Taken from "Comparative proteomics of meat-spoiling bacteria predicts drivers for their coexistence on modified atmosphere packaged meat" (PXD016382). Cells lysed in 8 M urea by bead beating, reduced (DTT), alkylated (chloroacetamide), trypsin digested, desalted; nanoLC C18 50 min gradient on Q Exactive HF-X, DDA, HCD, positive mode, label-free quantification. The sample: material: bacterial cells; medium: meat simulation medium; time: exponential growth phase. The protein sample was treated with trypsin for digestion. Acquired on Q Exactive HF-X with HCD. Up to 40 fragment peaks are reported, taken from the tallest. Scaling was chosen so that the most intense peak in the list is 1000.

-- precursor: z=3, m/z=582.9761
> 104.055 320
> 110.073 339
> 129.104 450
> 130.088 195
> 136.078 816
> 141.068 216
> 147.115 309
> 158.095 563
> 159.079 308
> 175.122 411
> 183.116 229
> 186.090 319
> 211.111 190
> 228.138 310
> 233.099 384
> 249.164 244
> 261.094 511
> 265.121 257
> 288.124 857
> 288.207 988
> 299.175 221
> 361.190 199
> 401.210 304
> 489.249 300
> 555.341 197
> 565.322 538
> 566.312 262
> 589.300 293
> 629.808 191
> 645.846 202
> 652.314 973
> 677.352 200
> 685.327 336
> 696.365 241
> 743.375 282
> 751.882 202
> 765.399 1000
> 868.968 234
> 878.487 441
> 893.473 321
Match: LNQTLEETTKADDIR (good, 90%)
Formula: C72H123N21O29 | Precursor mass error: +15.4 ppm | Share of listed intensity explained: 24% | Cleavages seen: 6 of 14 | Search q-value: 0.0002 | Source protein: Rqc2 homolog RqcH (fbnA, A0A1D2KVW8) | Taxon: Brochothrix thermosphacta | Neutral mass: 1745.906 Da
Annotated peaks: 158.095 (y1-NH3), 175.122 (y1), 211.111 (b2-NH3), 228.138 (b2), 288.207 (y2), 401.210 (y7-NH3++), 589.300 (y5), 645.846 (y11++), 696.365 (y12++), 751.882 (y13-NH3++)
Likely co-fragmented peptide: TGEILYQGER/2 at m/z 583.31, with 159.079 (b2), 288.124 (b3), 361.190 (y3), 489.249 (y4), 652.314 (y5), 765.399 (y6), 878.487 (y7)